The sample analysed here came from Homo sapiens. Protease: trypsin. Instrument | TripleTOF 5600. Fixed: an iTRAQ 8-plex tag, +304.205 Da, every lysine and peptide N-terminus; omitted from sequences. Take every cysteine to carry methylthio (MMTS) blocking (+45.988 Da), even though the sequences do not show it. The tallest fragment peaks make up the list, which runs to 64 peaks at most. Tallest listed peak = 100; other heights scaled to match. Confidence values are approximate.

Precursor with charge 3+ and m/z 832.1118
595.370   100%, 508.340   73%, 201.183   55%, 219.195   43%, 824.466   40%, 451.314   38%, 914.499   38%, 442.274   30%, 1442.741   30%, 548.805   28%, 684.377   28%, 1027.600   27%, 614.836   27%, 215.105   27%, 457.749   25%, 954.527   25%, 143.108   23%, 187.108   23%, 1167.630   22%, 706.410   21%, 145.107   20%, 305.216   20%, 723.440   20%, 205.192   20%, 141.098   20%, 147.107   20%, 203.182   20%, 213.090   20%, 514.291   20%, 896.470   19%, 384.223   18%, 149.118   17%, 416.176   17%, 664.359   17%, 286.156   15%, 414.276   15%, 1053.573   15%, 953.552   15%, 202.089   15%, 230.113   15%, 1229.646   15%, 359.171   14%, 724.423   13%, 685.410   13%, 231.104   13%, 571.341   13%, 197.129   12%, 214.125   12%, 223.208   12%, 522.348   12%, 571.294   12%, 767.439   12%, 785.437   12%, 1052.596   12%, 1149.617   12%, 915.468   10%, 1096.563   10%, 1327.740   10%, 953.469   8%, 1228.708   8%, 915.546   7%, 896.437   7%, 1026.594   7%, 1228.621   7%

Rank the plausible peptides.
  HELTEISNVDVETQSGK [99%]

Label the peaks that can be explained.
VD-CO internal 187.11 | VD internal 215.11 | TQ internal 230.11 | b2++ 286.16 | b4-H2O++ 384.22 | a1 414.28 | SNVD internal 416.18 | b1 442.27 | y1 451.31 | b5++ 457.75 | y2 508.34 | b6++ 514.29 | b7-H2O++ 548.81 | y3 595.37 | b8++ 614.84 | b9++ 664.36 | y4-NH3 706.41 | y4 723.44 | b4-H2O 767.44 | b4 785.44 | y5 824.47 | b5-H2O 896.47 | b5 914.50 | y7 1052.60 | y8-H2O 1149.62 | y8 1167.63 | b9 1327.74 | b10 1442.74